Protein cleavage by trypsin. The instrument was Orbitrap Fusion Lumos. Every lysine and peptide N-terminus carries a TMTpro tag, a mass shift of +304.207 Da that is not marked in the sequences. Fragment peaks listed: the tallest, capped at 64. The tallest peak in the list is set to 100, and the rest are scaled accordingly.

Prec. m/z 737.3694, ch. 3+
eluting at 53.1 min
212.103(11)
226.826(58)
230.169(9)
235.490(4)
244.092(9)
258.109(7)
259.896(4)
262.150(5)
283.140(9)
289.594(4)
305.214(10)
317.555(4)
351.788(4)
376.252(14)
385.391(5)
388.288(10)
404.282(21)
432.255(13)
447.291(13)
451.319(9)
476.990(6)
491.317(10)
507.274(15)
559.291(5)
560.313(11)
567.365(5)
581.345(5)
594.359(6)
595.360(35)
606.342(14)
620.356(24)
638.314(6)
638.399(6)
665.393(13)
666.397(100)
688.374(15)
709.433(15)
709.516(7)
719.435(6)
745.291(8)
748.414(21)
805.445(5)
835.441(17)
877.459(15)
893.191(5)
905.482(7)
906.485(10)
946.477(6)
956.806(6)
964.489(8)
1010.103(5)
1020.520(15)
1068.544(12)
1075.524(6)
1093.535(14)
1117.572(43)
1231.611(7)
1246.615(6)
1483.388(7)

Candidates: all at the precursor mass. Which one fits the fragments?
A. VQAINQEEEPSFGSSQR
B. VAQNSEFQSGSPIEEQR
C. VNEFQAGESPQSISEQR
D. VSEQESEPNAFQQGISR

D = VSEQESEPNAFQQGISR. In terms of matched b and y ions, the counts are 1 for A, 1 for B, 1 for C and 17 for D.

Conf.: 0.99
Ion assignments:
y2 262.150
internal PNA 283.140
cleaved tag 305.214
b1 404.282
y4 432.255
b2 491.317
y10(2+) 559.291
y5 560.313
b3 620.356
y6 688.374
b4 748.414
y7 835.441
b5 877.459
y8 906.485
b6-H2O 946.477
b6 964.489
y9 1020.520
b7-H2O 1075.524
b7 1093.535
y10 1117.572
y11 1246.615